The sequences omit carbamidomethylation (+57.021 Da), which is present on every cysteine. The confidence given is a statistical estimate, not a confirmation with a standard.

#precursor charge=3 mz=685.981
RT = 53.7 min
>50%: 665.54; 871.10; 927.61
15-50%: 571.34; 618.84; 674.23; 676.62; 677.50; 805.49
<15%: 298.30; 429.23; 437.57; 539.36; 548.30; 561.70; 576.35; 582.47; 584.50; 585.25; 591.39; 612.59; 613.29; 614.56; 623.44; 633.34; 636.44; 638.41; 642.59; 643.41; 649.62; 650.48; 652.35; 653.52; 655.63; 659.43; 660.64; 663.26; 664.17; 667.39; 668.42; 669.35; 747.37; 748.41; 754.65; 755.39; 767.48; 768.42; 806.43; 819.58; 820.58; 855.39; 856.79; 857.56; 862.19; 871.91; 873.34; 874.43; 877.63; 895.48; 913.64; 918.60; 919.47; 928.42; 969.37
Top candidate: TTIMTDETEKCSNELQR (prob. 0.98)
PTMs: only the fixed ones | Chemical formula: C81H138N24O34S2 | Monoisotopic mass: 2054.9249 Da | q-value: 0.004 | Protein match: ADAM10 endopeptidase (CGI_10004989, K1PX12) | Measured neutral mass: 2054.921 Da | Stretches of unproven order: E7-T8, E9-S12, N13-R17
Ions assigned:
927.61,y15 2+
871.10,y14 2+
805.49,y13 2+
618.84,y15 3+
659.43,y5
548.30,b5
663.26,b6
582.47,y9 2+
429.23,b4-H2O

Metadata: The sample material stems from Magallana gigas. The sample: material: gill mitochondria; extract: phosphoprotein-enriched mitochondrial proteins. Proteins were digested with trypsin. Fragmentation was carried out by CID. MS2 resolution: low (0.5 m/z tolerance).